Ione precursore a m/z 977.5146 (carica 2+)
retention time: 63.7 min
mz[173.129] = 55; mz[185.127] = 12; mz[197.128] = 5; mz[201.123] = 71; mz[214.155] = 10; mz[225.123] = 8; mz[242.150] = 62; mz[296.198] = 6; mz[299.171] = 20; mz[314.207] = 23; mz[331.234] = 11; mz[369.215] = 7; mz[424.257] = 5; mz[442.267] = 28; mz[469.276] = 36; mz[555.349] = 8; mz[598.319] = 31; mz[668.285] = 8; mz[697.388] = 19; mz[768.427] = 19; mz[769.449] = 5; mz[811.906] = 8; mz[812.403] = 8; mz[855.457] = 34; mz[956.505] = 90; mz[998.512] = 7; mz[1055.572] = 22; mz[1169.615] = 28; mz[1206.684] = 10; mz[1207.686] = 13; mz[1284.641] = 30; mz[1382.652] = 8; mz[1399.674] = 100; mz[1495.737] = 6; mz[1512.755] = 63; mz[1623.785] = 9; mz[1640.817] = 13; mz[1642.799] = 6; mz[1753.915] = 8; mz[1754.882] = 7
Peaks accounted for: a2 = 173.13; y1 = 185.13; b2 = 201.12; internal LQ-28 = 214.16; internal LQ = 242.15; b3-18 = 296.20; y2 = 299.17; b3 = 314.21; b4-18 = 424.26; b4 = 442.27; y4 = 469.28; b5 = 555.35; y5 = 598.32; y6 = 697.39; y7 = 768.43; y15-18^2+ = 811.91; y15-17^2+ = 812.40; y8 = 855.46; y9 = 956.51; b9 = 998.51; y10 = 1055.57; y11 = 1169.62; y12 = 1284.64; y13-17 = 1382.65; y13 = 1399.67; y14-17 = 1495.74; y14 = 1512.76; y15-17 = 1623.79; y15 = 1640.82
Ranked matches:
  TVLQIDDNVTSAVEGINR(+10): 99%
Chemical formula: C75[13C]6H138N20[15N]4O31
Calculated mass: 1953.0043 Da
Precursor mass error: +5.3 ppm
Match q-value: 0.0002
Taxon: Homo sapiens
Precursor neutral mass: 1953.015 Da

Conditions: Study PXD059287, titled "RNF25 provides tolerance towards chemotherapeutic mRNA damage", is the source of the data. Source species: Homo sapiens. The sample: strain: HAP1; material: cells; dose: 5 µM; time: 4 hours; extract: diGly (ubiquitin remnant) peptide enrichment. Digestion: trypsin. Instrument used: Q Exactive Plus. Fragmentation used: HCD.